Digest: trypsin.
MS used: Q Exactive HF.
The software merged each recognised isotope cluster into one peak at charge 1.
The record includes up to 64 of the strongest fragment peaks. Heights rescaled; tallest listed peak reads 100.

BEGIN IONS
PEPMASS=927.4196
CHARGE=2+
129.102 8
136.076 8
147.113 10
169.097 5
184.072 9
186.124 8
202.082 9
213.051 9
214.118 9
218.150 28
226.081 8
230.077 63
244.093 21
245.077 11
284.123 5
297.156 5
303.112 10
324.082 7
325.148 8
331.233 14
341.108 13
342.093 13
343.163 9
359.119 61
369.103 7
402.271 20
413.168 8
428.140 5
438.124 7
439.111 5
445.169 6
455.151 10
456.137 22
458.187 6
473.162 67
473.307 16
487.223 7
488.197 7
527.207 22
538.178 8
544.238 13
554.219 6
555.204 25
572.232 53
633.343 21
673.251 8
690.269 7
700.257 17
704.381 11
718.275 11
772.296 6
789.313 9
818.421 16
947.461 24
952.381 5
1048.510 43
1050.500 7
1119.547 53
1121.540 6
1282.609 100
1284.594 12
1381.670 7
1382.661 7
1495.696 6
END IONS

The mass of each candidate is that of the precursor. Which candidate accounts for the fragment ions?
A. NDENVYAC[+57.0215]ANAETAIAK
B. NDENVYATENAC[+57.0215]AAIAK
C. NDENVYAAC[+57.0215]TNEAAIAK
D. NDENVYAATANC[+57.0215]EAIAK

It's B: NDENVYATENAC[+57.0215]AAIAK. Ion types: b and y; matched: 13 for A, 17 for B, 14 for C and 13 for D.

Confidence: secure, 99%
Ion assignments: 129.102 y1-H2O, 136.076 Imm-Y, 147.113 y1, 186.124 internal NV-CO, 202.082 a2, 213.051 b2-NH3, 214.118 internal NV, 218.150 y2, 226.081 internal EN-H2O, 230.077 b2, 244.093 internal EN, 245.077 internal DE, 303.112 internal AC[+57.0215]A, 325.148 internal ENV-H2O, 331.233 y3, 341.108 b3-H2O, 342.093 b3-NH3, 343.163 internal ENV, 359.119 b3, 402.271 y4, 445.169 a4, 455.151 b4-H2O, 456.137 b4-NH3, 458.187 internal DENV, 473.162 b4, 473.307 y5, 544.238 a5, 554.219 b5-H2O, 555.204 b5-NH3, 572.232 b5, 633.343 y6, 704.381 y7, 718.275 b6-NH3, 789.313 b7-NH3, 818.421 y8, 947.461 y9, 1048.510 y10, 1119.547 y11, 1282.609 y12, 1381.670 y13